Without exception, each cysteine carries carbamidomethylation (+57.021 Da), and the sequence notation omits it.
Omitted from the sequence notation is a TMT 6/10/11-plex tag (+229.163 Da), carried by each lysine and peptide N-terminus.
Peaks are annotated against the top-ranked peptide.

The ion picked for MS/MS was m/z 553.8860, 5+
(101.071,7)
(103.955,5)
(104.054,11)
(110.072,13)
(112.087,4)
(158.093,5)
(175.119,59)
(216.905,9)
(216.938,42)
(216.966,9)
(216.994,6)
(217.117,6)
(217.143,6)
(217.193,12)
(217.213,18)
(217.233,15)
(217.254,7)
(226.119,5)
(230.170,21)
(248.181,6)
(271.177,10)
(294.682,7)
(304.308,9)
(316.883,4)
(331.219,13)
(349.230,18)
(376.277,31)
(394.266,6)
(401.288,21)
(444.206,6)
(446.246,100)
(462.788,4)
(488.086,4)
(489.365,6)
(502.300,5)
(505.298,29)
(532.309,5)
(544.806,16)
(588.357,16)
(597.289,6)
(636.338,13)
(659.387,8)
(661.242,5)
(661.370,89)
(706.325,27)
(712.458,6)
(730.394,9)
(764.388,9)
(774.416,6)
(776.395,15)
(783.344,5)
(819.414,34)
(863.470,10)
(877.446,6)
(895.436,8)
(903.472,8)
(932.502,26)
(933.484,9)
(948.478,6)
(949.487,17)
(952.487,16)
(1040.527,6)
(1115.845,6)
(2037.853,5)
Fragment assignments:
376.277: y1 +K
588.357: y3 +PD
294.682: y3^2
659.387: y4 +A
774.416: y5 +D
903.472: y6 +E
1040.527: y7 +H
895.436: y14^2
597.289: y14^3
505.298: b2 +FQ
636.338: b3 +M
764.388: b4 +Q
863.470: b5 +V
101.071: immonium Q
104.054: immonium M
110.072: immonium H
230.170: cleaved tag
Assignment: FQMQVLPQCGHAVHEDAPDK
Reliability: 99%
Molecular formula: C115[13C]8H191N31[15N]2O35S2
Mass error: +3.8 ppm
Explained intensity: 22%
Bond coverage: 11 of 19
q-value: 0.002
From protein: Protein phosphatase methylesterase 1 (Ppme1, Q4FZT2)
Neutral mass: 2764.394 Da
Probable co-eluting peptide: TDMELLR/2 at m/z 553.81, with y1 175.119, y3 401.288, b2 446.246, y5 661.370, b4 706.325, y6 776.395, b5 819.414, b6 932.502

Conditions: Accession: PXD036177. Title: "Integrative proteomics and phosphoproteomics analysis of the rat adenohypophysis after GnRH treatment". This sample is of Rattus norvegicus origin. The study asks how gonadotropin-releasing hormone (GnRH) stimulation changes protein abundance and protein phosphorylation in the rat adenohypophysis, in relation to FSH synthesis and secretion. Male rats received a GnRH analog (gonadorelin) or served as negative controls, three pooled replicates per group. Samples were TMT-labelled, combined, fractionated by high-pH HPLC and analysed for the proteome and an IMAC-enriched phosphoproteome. Sample details: material: adenohypophysis; multiplexed conditions: negative control and GnRH (gonadorelin) treated. The proteins underwent trypsin digestion. Precursors were fragmented using HCD; instrument: Q Exactive HF.